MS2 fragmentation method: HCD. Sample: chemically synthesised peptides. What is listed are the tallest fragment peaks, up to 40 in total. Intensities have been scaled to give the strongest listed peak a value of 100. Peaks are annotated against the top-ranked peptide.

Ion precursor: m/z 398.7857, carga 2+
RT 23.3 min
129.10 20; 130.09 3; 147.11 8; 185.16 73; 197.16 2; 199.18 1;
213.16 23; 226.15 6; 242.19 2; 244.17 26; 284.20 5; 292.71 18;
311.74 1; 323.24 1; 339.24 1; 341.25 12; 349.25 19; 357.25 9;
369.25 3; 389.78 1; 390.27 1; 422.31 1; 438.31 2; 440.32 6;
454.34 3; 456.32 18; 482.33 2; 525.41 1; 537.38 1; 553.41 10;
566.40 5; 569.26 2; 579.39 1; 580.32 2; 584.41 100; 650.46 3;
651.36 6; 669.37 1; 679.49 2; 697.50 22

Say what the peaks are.
y5+ at 584.41; a2+ at 185.16; y2+ at 244.17; b2+ at 213.16; y6+ at 697.50; y1-H2O+ at 129.10; y6++ at 349.25; y4+ at 456.32; y5++ at 292.71; b3+ at 341.25; b5+ at 553.41; y3+ at 357.25; y1+ at 147.11; y2-H2O+ at 226.15; b4+ at 440.32; y5-NH3++ at 284.20; IKVL internal at 454.34; b6+ at 650.46; y1-NH3+ at 130.09; y4-H2O+ at 438.31; IK internal at 242.19; precursor-NH3++ at 390.27; a5+ at 525.41; b4-H2O+ at 422.31; precursor-H2O++ at 389.78; b3-H2O+ at 323.24; y3-H2O+ at 339.24

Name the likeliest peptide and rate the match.
VIKVLPK (almost certain)

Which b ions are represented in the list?
b2, b3, b4, b5 and b6.

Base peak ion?
m/z 584.41, ion y5+, the last 5 residues (KVLPK), charge 1+.

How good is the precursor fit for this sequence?
Theory gives m/z 398.7864; the error is then -1.7 ppm.

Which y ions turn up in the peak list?
y1, y2, y3, y4, y5 and y6.